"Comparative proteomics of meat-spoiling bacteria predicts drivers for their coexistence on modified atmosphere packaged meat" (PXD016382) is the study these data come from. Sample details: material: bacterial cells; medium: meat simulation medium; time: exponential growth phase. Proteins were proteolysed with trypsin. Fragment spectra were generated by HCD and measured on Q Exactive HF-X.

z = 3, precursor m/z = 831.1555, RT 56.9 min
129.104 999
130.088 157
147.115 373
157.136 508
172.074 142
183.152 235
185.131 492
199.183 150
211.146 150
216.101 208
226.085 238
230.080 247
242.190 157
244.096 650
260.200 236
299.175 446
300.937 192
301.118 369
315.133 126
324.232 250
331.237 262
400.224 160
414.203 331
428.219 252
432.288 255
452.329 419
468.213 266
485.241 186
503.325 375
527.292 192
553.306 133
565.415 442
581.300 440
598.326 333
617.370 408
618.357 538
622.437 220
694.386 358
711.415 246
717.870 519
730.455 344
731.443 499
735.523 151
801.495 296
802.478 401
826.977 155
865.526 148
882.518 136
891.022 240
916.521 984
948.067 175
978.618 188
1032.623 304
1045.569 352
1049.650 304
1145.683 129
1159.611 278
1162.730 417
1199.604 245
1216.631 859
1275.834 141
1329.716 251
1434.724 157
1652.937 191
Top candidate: LANEGLIKPILLGNEN[Deamidated]AINATAIK
Posterior probability: 50%
Competing matches: LANEGLIKPILLGNENAIN[Deamidated]ATAIK (45%)
The site of the modification is ambiguous.
From protein: Phosphate acetyltransferase (pta, A0A9Q3XW24)
Residues: 36-59
Assignments, assuming the first:
y1-H2O 129.10
y1-NH3 130.09
y1 147.12
a2 157.14
int. GN 172.07
int. PI-CO 183.15
b2 185.13
int. PI 211.15
int. NE-CO 216.10
int. NE-H2O 226.09
y2-H2O 242.19
int. NE 244.10
y2 260.20
b3 299.18
int. NEG 301.12
int. ANE 315.13
int. PIL 324.23
y3 331.24
a4 400.22
int. NEGL 414.20
b4 428.22
y4 432.29
int. LIKP 452.33
b5-NH3 468.21
b5 485.24
y5 503.33
b6-NH3 581.30
b6 598.33
y6 617.37
b7-NH3 694.39
b7 711.42
y7 730.46
y8 801.50
y16 2+ 826.98
y17-NH3 2+ 882.52
y17 2+ 891.02
y9 916.52
y20 2+ 1032.62
y10 1045.57
b10 1049.65
y11 1159.61
b11 1162.73
y12-NH3 1199.60
y12 1216.63
y13 1329.72
y16 1652.94